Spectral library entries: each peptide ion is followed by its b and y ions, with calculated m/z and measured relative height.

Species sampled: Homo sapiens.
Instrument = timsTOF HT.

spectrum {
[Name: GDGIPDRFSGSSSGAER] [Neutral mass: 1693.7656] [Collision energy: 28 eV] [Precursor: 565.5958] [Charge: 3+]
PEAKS
230.08, 126 "b3"
432.22, 170 "y4"
519.25, 69 "y5"
570.77, 69 "y11²⁺"
606.28, 62 "y6"
628.29, 108 "y12²⁺"
676.81, 999 "y13²⁺"
693.32, 63 "y7"
733.36, 143 "y14²⁺"
750.34, 117 "y8"
761.87, 135 "y15²⁺"
837.37, 77 "y9"
984.44, 45 "y10"
1089.50, 46 "b11"
}

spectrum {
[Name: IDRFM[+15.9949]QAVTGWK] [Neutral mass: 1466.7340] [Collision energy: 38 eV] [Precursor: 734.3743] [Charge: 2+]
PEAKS
390.21, 999 "y3"
491.26, 649 "y4"
532.29, 433 "b4"
590.33, 458 "y5"
661.37, 466 "y6"
679.32, 699 "b5"
807.38, 366 "b6"
878.42, 366 "b7"
977.49, 958 "b8"
1078.54, 433 "b9"
1135.56, 524 "b10"
1321.64, 275 "b11"
}

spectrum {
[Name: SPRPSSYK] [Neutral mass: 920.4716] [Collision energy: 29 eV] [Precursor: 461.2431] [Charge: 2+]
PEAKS
310.18, 240 "y2"
341.19, 411 "b3"
397.21, 184 "y3"
525.28, 145 "b5"
581.29, 322 "y5"
612.31, 999 "b6"
775.37, 697 "b7"
}

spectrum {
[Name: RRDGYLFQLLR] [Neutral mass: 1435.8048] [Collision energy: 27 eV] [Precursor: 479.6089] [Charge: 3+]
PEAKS
313.21, 917 "b2"
381.21, 999 "b6²⁺"
401.29, 659 "y3"
518.77, 927 "b8²⁺"
529.35, 515 "y4"
575.31, 618 "b9²⁺"
631.85, 793 "b10²⁺"
640.86, 741 "y10²⁺"
676.41, 834 "y5"
789.50, 453 "y6"
1009.58, 494 "y8"
}

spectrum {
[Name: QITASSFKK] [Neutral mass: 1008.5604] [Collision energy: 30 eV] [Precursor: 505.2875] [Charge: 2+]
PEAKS
275.21, 565 "y2"
414.23, 333 "b4"
422.28, 404 "y3"
509.31, 999 "y4"
596.34, 656 "y5"
667.38, 313 "y6"
768.43, 949 "y7"
881.51, 565 "y8"
}

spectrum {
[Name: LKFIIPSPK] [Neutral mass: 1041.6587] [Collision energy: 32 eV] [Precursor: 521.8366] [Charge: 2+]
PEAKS
242.19, 797 "b2"
244.17, 948 "y2"
389.25, 948 "b3"
428.25, 582 "y4"
502.34, 569 "b4"
541.33, 670 "y5"
615.42, 771 "b5"
654.42, 999 "y6"
801.49, 936 "y7"
929.58, 506 "y8"
}

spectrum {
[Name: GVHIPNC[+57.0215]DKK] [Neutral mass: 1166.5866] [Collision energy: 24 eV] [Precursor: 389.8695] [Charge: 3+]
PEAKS
294.16, 494 "b3"
389.69, 797 "b7²⁺"
390.23, 674 "y3"
407.24, 999 "b4"
511.25, 427 "b9²⁺"
550.27, 864 "y4"
664.31, 584 "y5"
761.36, 685 "y6"
}

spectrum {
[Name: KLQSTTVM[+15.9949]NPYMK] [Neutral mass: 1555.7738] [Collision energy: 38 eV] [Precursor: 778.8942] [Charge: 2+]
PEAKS
370.24, 782 "b3"
538.27, 678 "y4"
652.31, 799 "y5"
659.37, 417 "b6"
758.44, 304 "b7"
799.35, 417 "y6"
898.42, 287 "y7"
999.46, 469 "y8"
1019.52, 469 "b9"
1187.54, 999 "y10"
1315.60, 287 "y11"
}

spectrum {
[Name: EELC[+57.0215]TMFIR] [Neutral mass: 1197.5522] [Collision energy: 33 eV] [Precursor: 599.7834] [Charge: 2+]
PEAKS
532.21, 312 "b4"
566.31, 275 "y4"
667.36, 350 "y5"
827.39, 999 "y6"
940.47, 368 "y7"
}

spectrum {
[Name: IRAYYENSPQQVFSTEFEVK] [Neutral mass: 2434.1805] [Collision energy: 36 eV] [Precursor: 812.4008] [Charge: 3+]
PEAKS
334.18, 117 "b5²⁺"
375.22, 450 "y3"
455.72, 325 "b7²⁺"
499.24, 394 "b8²⁺"
504.29, 261 "b4"
522.29, 140 "y4"
543.28, 704 "y9²⁺"
547.77, 238 "b9²⁺"
607.31, 288 "y10²⁺"
611.80, 723 "b10²⁺"
651.33, 356 "y5"
667.36, 564 "b5"
671.34, 220 "y11²⁺"
675.83, 405 "b11²⁺"
719.86, 382 "y12²⁺"
725.36, 999 "b12²⁺"
752.38, 148 "y6"
763.38, 246 "y13²⁺"
796.40, 242 "b6"
798.89, 129 "b13²⁺"
820.40, 318 "y14²⁺"
839.41, 261 "y7"
842.41, 299 "b14²⁺"
910.44, 174 "b7"
986.48, 863 "y8"
997.47, 379 "b8"
1085.55, 276 "y9"
1213.61, 144 "y10"
1222.59, 159 "b10"
1350.64, 148 "b11"
1438.72, 174 "y12"
}

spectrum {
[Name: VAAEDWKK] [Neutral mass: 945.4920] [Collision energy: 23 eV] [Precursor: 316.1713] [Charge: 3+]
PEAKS
275.21, 537 "y2"
353.18, 382 "y5²⁺"
388.70, 189 "y6²⁺"
424.22, 604 "y7²⁺"
461.29, 596 "y3"
576.31, 999 "y4"
705.36, 995 "y5"
776.39, 957 "y6"
}

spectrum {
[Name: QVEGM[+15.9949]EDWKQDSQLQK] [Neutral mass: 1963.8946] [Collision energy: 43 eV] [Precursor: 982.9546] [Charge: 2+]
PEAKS
275.17, 809 "y2"
357.18, 911 "b3"
388.26, 405 "y3"
603.35, 999 "y5"
718.37, 341 "y6"
846.43, 632 "y7"
}

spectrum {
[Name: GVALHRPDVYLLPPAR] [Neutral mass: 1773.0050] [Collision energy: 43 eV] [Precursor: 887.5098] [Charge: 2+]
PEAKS
343.21, 214 "y3"
440.26, 999 "y4"
478.28, 366 "b5"
553.35, 224 "y5"
634.38, 285 "b6"
666.43, 176 "y6"
846.46, 380 "b8"
928.56, 509 "y8"
945.53, 209 "b9"
1043.59, 138 "y9"
1108.59, 152 "b10"
1140.64, 285 "y10"
1221.67, 366 "b11"
1296.74, 271 "y11"
1334.76, 128 "b12"
}